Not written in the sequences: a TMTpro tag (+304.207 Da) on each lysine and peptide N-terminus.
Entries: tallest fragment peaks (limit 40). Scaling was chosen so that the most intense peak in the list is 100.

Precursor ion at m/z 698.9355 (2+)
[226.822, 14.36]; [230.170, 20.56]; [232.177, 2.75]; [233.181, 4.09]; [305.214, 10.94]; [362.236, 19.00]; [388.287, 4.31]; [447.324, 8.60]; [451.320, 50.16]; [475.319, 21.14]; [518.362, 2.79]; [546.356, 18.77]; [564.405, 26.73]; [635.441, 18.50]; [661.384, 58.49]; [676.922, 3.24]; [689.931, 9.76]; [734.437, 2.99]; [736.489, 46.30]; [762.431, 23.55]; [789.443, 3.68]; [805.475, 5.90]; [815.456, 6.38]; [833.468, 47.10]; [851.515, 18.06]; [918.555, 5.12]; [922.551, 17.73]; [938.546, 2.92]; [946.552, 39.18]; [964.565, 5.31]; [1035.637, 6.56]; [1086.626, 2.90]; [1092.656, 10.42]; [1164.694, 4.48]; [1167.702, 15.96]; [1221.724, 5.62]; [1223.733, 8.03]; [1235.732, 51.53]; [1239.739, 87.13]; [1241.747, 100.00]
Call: GLADTALK
Match probability: 99%
Other contenders: nothing close
Formula: C50[13C]14H111N11[15N]4O18
Calculated mass: 1395.8583 Da
Matched intensity: 57%
Bond coverage: 7 of 7
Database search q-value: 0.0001
Protein match: DNA-directed RNA polymerase subunit beta' (rpoC, Q6MJ10)
Location: 768-775
Protein's organism: Bdellovibrio bacteriovorus
Measured neutral mass: 1395.856 Da
Residues whose order the peaks leave open: none
Fragment matches:
[226.822, 14.36] = unassigned; [230.170, 20.56] = unassigned; [232.177, 2.75] = unassigned; [233.181, 4.09] = unassigned; [305.214, 10.94] = whole tag; [362.236, 19.00] = b1; [388.287, 4.31] = unassigned; [447.324, 8.60] = a2; [451.320, 50.16] = y1; [475.319, 21.14] = b2; [518.362, 2.79] = a3; [546.356, 18.77] = b3; [564.405, 26.73] = y2; [635.441, 18.50] = y3; [661.384, 58.49] = b4; [676.922, 3.24] = unassigned; [689.931, 9.76] = parent-H2O²⁺; [734.437, 2.99] = a5; [736.489, 46.30] = y4; [762.431, 23.55] = b5; [789.443, 3.68] = unassigned; [805.475, 5.90] = a6; [815.456, 6.38] = b6-H2O; [833.468, 47.10] = b6; [851.515, 18.06] = y5; [918.555, 5.12] = a7; [922.551, 17.73] = y6; [938.546, 2.92] = unassigned; [946.552, 39.18] = b7; [964.565, 5.31] = unassigned; [1035.637, 6.56] = y7; [1086.626, 2.90] = unassigned; [1092.656, 10.42] = unassigned; [1164.694, 4.48] = unassigned; [1167.702, 15.96] = unassigned; [1221.724, 5.62] = unassigned; [1223.733, 8.03] = unassigned; [1235.732, 51.53] = unassigned; [1239.739, 87.13] = unassigned; [1241.747, 100.00] = unassigned

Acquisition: The sample was obtained from Bdellovibrio bacteriovorus HD100. The sample: strain: HD100 and K-12 MG1655; material: cell pellet; genotype: wild type; medium: Ca/HEPES buffer. Digestion of the proteins employed trypsin. Instrument = Orbitrap Fusion Lumos.